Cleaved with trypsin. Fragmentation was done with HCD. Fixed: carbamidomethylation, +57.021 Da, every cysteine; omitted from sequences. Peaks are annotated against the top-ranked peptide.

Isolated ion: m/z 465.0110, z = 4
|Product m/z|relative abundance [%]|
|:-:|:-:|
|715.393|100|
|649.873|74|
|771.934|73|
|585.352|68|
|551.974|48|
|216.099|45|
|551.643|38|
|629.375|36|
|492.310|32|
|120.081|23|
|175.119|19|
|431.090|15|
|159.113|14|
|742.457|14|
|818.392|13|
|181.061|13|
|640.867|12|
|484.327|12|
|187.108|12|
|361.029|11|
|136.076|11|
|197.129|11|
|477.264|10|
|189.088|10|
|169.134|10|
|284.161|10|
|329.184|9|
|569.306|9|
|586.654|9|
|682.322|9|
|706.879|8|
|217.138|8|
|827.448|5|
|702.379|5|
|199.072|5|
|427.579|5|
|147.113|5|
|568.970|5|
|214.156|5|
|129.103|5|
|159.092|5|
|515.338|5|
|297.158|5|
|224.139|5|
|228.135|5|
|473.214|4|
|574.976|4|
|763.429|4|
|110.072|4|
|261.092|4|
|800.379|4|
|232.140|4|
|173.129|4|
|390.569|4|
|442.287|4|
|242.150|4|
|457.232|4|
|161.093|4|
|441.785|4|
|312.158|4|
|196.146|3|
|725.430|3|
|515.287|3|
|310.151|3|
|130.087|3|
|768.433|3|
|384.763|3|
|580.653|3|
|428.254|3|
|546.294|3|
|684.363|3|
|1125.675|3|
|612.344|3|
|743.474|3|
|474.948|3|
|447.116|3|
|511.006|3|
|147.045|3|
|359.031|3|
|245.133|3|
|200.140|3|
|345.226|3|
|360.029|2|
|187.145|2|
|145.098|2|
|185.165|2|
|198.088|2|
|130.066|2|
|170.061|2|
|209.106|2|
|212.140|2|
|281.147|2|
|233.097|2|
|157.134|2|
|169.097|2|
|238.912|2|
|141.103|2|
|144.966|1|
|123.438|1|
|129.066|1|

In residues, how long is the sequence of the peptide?
Number of residues: 15.

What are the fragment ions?
175.119 → y1+
484.327 → y4+
384.763 → y6++
441.785 → y7++
492.310 → y8++
585.352 → y9++
390.569 → y9+++
649.873 → y10++
715.393 → y11++
477.264 → y11+++
771.934 → y12++
586.654 → y14+++
187.108 → b2+
428.254 → b4+
640.867 → y10-H2O++
706.879 → y11-NH3++
763.429 → y12-NH3++
827.448 → y13-NH3++
169.097 → b2-H2O+
297.158 → b3-H2O+
159.113 → a2+
169.134 → int(PV-CO)
197.129 → int(PV)
198.088 → int(SQ-H2O)
214.156 → int(QL-CO)
216.099 → int(SQ)
217.138 → int(LM-CO)
233.097 → int(ME-CO)
242.150 → int(QL)
245.133 → int(LM)
261.092 → int(ME)
329.184 → int(SQL)
159.092 → immonium W
442.287 → y7++ isotope

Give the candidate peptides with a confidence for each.
VSQLMEWTNKRPVIR 0.99

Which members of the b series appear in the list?
b2 and b4.

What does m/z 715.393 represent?
m/z 715.393 is identified as y11++, representing the last 11 residues (MEWTNKRPVIR), charge 2+.

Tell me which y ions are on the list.
y1, y4, y6, y7, y8, y9, y10, y11, y12 and y14.

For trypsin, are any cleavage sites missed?
Cleavage did not occur after K10; the total is 1.